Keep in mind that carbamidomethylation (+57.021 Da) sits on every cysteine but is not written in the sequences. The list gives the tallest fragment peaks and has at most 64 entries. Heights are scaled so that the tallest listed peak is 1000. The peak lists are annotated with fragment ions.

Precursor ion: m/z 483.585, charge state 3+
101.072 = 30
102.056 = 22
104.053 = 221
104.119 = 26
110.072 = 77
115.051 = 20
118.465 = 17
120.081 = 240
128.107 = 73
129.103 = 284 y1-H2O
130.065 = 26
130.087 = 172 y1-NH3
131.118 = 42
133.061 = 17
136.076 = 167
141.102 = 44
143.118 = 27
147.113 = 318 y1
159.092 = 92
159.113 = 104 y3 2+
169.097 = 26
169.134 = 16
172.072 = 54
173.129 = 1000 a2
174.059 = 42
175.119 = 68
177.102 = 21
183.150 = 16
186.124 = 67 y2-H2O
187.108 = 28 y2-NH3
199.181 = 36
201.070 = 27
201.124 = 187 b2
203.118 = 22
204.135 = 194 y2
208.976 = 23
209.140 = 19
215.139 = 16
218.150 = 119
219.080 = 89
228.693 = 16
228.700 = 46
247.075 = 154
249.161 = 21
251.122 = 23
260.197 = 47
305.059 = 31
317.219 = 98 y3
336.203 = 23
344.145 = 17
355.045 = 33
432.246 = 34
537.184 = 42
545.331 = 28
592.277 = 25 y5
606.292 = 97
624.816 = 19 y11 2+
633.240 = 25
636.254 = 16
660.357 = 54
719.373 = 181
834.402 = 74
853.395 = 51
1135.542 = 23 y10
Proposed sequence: SILSDNVKDCIGK [near certain]
Mods: only the fixed ones
Formula: C60H105N17O22S
Bond coverage: 6 of 12
From protein: Round spermatid basic protein 1-like (Rsbn1l, D3Z0K6)
Order not shown by the fragments: S1-I2, S4-K8, D9-C10

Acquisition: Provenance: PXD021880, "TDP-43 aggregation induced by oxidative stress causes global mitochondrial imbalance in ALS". The sample was prepared from Mus musculus. enzyme=trypsin. Mass spectrometer: Q Exactive HF. Where isotope peaks gave a fragment's charge, it was converted to its singly charged m/z.